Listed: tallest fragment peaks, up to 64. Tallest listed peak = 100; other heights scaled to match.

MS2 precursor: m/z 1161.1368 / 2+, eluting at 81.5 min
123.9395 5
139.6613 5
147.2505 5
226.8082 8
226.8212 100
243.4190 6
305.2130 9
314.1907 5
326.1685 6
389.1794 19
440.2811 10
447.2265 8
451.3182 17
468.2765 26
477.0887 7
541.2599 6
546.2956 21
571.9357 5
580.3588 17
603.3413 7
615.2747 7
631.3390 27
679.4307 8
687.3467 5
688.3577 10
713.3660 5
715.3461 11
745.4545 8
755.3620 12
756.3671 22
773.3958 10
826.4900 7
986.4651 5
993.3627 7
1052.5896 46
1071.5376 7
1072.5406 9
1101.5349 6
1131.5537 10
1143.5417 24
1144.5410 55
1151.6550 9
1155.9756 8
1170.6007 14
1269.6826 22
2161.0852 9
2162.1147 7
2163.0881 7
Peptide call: [+304.2071]-YYGPASQVVPEFVEK[+304.2071]
Match confidence: firm
Calculated mass: 2320.2600 Da; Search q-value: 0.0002; Order taken from the database: P4-Q7, P10-E11
Fragment assignments:
intact tag	305.2130
int VPE	326.1685
int YGPA	389.1794
a1	440.2811
y1	451.3182
b1	468.2765
y2	580.3588
a2	603.3413
b2	631.3390
y3	679.4307
b3	688.3577
y4	826.4900
y6	1052.5896
b7	1071.5376
b7 iso1	1072.5406
y7	1151.6550
b8	1170.6007
b9	1269.6826

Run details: Digestion was done with trypsin. Measurements were performed with Orbitrap Fusion Lumos as the instrument.